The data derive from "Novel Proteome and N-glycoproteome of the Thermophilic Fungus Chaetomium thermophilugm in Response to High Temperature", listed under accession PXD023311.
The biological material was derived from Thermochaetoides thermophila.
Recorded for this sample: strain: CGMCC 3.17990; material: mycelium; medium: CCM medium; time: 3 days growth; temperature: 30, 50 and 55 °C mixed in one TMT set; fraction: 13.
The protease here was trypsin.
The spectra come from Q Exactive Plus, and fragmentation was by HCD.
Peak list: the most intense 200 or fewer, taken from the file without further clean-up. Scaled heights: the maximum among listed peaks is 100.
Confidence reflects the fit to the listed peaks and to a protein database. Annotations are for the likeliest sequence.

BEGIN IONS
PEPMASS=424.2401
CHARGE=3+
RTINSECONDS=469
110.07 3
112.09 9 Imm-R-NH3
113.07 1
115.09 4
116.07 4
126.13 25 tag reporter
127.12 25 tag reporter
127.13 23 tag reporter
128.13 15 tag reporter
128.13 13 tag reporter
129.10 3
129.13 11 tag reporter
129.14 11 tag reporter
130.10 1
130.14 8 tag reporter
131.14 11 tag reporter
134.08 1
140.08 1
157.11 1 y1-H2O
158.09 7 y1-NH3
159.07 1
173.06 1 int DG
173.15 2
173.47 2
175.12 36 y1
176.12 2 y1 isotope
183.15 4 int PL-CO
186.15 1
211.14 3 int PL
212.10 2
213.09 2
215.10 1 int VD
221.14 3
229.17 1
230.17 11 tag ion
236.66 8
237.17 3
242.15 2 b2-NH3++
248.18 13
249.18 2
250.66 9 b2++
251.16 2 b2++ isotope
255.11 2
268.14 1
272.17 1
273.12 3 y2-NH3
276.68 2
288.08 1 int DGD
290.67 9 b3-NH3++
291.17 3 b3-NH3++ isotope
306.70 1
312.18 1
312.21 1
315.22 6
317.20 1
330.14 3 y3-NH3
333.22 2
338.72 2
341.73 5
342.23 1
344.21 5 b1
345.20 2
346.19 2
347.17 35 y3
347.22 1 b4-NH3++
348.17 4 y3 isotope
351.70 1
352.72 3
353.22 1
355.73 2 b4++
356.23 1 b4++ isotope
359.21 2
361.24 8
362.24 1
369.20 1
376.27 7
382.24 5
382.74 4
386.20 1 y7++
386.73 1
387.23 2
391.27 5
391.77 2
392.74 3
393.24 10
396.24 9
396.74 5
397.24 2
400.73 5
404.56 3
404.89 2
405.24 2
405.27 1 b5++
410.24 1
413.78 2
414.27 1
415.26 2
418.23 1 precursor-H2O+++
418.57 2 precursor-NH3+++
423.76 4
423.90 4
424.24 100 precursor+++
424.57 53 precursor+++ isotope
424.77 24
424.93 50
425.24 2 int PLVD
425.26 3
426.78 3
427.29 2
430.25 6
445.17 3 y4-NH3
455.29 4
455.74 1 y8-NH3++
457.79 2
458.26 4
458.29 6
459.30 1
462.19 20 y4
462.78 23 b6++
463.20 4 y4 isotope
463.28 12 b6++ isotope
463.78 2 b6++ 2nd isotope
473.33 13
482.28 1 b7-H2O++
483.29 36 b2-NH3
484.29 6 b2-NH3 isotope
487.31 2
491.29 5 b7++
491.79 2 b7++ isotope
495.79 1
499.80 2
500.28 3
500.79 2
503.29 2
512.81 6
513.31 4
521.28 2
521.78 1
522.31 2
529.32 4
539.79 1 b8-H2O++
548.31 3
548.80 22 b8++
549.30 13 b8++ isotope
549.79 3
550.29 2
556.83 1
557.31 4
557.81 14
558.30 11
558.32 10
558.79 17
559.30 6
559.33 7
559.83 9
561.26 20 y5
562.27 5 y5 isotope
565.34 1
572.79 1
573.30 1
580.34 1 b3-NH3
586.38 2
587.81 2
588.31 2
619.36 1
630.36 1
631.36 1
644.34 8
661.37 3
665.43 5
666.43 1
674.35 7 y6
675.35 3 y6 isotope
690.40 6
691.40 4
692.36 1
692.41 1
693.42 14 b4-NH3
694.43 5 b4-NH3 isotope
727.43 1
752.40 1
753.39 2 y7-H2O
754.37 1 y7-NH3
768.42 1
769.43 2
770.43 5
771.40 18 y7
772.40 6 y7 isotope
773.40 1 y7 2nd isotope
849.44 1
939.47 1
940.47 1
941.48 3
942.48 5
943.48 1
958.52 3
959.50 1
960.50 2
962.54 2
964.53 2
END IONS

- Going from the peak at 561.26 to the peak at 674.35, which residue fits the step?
  Observed 113.09, residue mass 113.08, matched to leucine or isoleucine (L/I).

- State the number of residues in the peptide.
  Its length is 9 residues.

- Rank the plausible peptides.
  {"(+229.16)-NRPLVDGDR": "near certain, 99%"}

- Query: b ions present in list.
  b1, b2, b4, b5, b6, b7 and b8.

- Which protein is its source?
  Fe2OG dioxygenase domain-containing protein (CTHT_0047190, G0S9U3, Chaetomium thermophilum), residues 74 to 82.

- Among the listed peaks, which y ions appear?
  y1, y3, y4, y5, y6 and y7.

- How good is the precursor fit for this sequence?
  The mass error is -0.6 ppm, as the calculated m/z is 424.2404.